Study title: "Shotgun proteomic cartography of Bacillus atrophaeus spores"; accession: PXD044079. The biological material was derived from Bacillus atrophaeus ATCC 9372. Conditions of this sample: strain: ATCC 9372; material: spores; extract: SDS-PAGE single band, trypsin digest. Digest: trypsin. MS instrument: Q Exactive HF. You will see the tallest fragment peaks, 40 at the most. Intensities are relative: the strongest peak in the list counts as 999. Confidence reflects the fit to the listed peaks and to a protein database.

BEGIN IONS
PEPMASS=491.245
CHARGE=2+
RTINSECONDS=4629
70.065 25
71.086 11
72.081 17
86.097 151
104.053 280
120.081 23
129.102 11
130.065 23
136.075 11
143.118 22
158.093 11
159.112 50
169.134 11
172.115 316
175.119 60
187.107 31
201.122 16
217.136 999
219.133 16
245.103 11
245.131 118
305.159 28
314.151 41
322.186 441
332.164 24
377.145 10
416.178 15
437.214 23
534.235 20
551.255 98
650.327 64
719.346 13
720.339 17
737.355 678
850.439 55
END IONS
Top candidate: MISVNDFR
Estimated probability: 0.99
Other candidates: none found
Modified residues: none
Molecular formula: C42H68N12O13S
Monoisotopic mass: 980.4750 Da
Matched intensity: 87%
Bonds covered: 7 of 7
Organism: Bacillus atrophaeus
Identified fragments: imm V at 72.081 | imm L/I at 86.097 | imm M at 104.053 | imm F at 120.081 | y1-NH3+ at 158.093 | int. SV-CO at 159.112 | y1+ at 175.119 | int. SV at 187.107 | int. IS at 201.122 | a2+ at 217.136 | b2+ at 245.131 | y2-NH3+ at 305.159 | b3-H2O+ at 314.151 | y2+ at 322.186 | b3+ at 332.164 | int. NDF at 377.145 | int. SVND at 416.178 | y3+ at 437.214 | y4+ at 551.255 | y5+ at 650.327 | y6-H2O+ at 719.346 | y6+ at 737.355 | y7+ at 850.439